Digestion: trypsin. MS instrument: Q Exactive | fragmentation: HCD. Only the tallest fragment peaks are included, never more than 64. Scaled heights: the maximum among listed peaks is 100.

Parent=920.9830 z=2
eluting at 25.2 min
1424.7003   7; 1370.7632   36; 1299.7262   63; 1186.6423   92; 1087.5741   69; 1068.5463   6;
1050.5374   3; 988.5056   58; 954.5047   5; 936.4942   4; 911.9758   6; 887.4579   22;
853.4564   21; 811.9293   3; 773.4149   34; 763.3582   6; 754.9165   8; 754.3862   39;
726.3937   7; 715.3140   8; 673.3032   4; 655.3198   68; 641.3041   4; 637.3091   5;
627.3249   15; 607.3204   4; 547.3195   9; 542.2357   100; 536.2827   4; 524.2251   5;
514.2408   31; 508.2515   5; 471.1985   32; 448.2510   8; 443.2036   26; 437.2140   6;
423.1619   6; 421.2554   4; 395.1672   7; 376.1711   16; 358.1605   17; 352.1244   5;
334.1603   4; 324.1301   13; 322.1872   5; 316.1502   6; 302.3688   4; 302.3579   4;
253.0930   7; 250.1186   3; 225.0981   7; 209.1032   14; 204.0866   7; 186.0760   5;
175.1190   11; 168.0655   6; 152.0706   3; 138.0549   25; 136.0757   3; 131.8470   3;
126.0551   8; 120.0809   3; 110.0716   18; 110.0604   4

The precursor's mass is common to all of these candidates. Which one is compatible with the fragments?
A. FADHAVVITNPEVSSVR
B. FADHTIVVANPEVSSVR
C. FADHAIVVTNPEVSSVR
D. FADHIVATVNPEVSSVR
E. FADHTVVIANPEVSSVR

Candidate C: FADHAIVVTNPEVSSVR. b and y ions matched: 15 for A, 10 for B, 18 for C, 12 for D and 11 for E.

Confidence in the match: confident, 99%
Assignments:
542.2357	b5
1186.6423	y11
1087.5741	y10
655.3198	b6
1299.7262	y12
988.5056	y9
754.3862	b7
1370.7632	y13
773.4149	y7
471.1985	b4
514.2408	a5
443.2036	a4
887.4579	y8
853.4564	b8
110.0716	imm(H)
627.3249	a6
209.1032	int HA
324.1301	int ADH
175.1190	y1
547.3195	y5
448.2510	y4
253.0930	int DH
395.1672	int ADHA
726.3937	a7
225.0981	int DH-CO
437.2140	int DHAI
1068.5463	b10
911.9758	precursor-H2O^2
316.1502	int EVS
524.2251	b5-H2O
637.3091	b6-H2O
954.5047	b9
322.1872	int HAI
421.2554	int HAIV
936.4942	b9-H2O
811.9293	y15^2
120.0809	imm(F)
1050.5374	b10-H2O